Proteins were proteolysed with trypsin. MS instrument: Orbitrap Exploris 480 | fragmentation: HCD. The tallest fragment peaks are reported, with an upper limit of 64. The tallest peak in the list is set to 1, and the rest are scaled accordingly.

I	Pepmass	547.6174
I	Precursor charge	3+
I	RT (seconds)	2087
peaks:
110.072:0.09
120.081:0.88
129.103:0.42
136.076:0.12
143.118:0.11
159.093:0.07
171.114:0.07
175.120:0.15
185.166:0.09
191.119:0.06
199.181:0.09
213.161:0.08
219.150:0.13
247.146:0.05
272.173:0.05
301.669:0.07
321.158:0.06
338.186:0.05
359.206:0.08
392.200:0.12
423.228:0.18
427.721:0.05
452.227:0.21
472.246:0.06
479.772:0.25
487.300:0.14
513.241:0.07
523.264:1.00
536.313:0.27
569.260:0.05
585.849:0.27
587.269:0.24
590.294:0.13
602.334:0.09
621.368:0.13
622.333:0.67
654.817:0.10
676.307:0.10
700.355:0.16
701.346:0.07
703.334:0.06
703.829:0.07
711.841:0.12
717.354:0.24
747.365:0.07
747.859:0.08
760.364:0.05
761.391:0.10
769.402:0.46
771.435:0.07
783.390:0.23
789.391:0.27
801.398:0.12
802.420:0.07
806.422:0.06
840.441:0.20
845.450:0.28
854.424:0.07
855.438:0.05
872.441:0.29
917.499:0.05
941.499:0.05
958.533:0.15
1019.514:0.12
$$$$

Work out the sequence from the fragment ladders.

The 3+ precursor ion, m/z 547.6174, has neutral mass 1639.830 Da.

y series read C-terminus first; origin at water plus a proton (19.018):
y1 175.120: +156.102 = R
y2 338.186: +163.066 = Y
y3 452.227: +114.041 = N
y4 523.264: +71.037 = A
y5 622.333: +99.069 = V
y6 769.402: +147.069 = F
y7 840.441: +71.039 = A
From the last y ion to the intact peptide (MH+): 800.40 = a stretch of undetermined residues

b fragments, read from the N-terminus, starting with one proton (1.007):
b? 472.246: +471.239 = a stretch of undetermined residues
b? 587.269: +115.023 = D
b? 700.355: +113.086 = L/I
b? 801.398: +101.043 = T
b? 872.441: +71.043 = A
b? 1019.514: +147.073 = F

Result: <471.239>DLTAFVANYR, incomplete where a mass is shown. L stands for leucine or isoleucine, which have the same mass.

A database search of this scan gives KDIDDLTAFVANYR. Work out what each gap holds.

KDID accounts for the 471.239 gap (calc. 471.233).
Its calculated mass is 1639.821 Da, and the precursor gives 1639.830.

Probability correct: 99%
Ion assignments:
Imm-F 120.081
Imm-Y 136.076
internal-VA-28 143.118
internal-VA 171.114
y1 175.120
internal-FV-28 219.150
internal-FV 247.146
y2-17 321.158
y2 338.186
b7-18^2 392.200
b8-18^2 427.721
y3 452.227
b4 472.246
y4 523.264
b5-18 569.260
b5 587.269
y5 622.333
b6 700.355
y6 769.402
b7-18 783.390
b7 801.398
y7 840.441
b8-18 854.424
b8 872.441
b9 1019.514
Likely interfering peptide: RPDGSYIKFDENAAVIIKDDKSPR (5+, m/z 547.69): y2 272.173, y3 359.206, y4 487.300, b5 513.241, b6 676.307, y6 717.354, b7 789.391, y7 845.450, y8 958.533